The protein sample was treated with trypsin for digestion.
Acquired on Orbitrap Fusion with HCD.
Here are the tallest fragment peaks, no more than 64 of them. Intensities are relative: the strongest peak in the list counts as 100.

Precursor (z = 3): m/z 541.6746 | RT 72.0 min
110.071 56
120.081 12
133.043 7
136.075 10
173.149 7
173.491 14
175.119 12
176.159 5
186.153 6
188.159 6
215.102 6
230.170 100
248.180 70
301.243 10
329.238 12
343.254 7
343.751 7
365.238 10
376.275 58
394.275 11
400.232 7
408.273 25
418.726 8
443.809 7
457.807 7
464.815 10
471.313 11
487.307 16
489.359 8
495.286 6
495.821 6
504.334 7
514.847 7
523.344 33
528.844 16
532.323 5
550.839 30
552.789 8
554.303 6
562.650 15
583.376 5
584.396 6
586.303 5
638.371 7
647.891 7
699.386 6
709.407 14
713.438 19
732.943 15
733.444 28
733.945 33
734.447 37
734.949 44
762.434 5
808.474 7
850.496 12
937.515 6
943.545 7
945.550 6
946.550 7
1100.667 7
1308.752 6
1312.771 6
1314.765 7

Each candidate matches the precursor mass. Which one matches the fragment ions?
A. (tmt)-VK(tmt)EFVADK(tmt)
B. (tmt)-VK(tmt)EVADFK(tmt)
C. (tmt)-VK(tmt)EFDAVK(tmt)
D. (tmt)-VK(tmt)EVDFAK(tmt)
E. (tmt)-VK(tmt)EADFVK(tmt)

It's B: (tmt)-VK(tmt)EVADFK(tmt). b and y ions matched in the spectrum: 7 for A, 13 for B, 7 for C, 9 for D and 7 for E.

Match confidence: confident, 99%
Ion assignments: {"cleaved tag": 230.170, "y1+": 376.275, "y2+": 523.344, "b6++": 550.839, "b3++": 408.273, "y4+": 709.407, "imm. F": 120.081, "b1+": 329.238, "a1+": 301.243, "b2++": 343.751, "y3+": 638.371, "y7++": 647.891, "b6+": 1100.667, "y5+": 808.474, "b4++": 457.807, "y6+": 937.515}